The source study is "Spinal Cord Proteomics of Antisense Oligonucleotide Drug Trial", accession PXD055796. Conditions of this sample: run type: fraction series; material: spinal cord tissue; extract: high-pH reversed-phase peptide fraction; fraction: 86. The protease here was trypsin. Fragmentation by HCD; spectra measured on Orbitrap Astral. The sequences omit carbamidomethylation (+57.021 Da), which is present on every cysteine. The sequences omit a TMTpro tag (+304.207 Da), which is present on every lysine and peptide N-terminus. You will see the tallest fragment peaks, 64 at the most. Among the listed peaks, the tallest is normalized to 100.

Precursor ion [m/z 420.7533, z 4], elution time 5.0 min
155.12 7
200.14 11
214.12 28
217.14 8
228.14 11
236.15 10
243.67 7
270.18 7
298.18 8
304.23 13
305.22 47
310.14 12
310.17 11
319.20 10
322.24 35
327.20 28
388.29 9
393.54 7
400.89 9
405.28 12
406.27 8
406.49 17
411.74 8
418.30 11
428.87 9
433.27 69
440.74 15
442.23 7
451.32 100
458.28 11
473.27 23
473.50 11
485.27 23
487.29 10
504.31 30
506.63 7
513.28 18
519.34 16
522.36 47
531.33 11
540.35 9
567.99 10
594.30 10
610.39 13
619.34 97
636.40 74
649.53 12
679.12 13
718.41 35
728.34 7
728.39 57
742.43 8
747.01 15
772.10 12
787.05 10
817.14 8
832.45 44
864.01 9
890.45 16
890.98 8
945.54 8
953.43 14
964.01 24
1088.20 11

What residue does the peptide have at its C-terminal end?
It is lysine (K).

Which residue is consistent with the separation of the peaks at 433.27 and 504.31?
A difference of 71.04 is observed; it matches alanine (A), residue mass 71.04.

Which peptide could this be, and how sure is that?
QADVNLVNAK
Confidence in the match: very high

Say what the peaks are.
int NL-CO 200.14, int VN 214.12, int NL 228.14, whole tag 305.22, int VNL 327.20, a(1) 405.28, b(1) 433.27, int DVNL 442.23, y(1) 451.32, b(2)-NH3 487.29, b(2) 504.31, y(2) 522.36, y(7)++ 531.33, b(3) 619.34, y(3) 636.40, b(4) 718.41, b(5) 832.45, b(6) 945.54

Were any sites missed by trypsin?
None present.

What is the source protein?
D-3-phosphoglycerate dehydrogenase (PHGDH, O43175), residues 385 to 394.

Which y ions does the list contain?
y1, y2, y3 and y7.

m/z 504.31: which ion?
You are looking at b(2) at m/z 504.31, which corresponds to the first 2 residues (QA), charge 1+.